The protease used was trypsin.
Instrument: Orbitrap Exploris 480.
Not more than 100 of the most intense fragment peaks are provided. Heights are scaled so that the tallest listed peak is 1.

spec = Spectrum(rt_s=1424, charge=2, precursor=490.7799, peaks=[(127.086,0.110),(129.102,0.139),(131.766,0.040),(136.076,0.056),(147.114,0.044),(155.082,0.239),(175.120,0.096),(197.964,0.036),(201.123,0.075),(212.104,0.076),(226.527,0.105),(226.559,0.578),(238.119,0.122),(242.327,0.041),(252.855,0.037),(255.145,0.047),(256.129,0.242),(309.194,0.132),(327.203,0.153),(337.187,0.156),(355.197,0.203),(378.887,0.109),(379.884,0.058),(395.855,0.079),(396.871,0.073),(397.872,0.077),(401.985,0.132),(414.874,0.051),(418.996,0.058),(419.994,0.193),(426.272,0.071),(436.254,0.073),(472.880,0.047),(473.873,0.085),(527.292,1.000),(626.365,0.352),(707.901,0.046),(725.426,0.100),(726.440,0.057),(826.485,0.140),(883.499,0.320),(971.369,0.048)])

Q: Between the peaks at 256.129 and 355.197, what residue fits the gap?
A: They sit 99.068 apart, and that matches valine (V) (residue mass 99.068).

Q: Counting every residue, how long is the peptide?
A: A total of 10 residues.

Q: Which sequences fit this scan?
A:
- PGTVVPSAPR [firm, 99%]

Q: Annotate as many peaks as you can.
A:
mz,ion
127.09,a2+
155.08,b2+
175.12,y1+
201.12,int TV
238.12,b3-H2O+
255.15,y2-NH3+
256.13,b3+
327.20,a4+
337.19,b4-H2O+
355.20,b4+
436.25,b5-H2O+
527.29,y5+
626.37,y6+
725.43,y7+
826.49,y8+
883.50,y9+

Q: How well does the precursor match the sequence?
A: Calc. m/z 490.7798, error +0.2 ppm.

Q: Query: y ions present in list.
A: y1, y5, y6, y7, y8 and y9.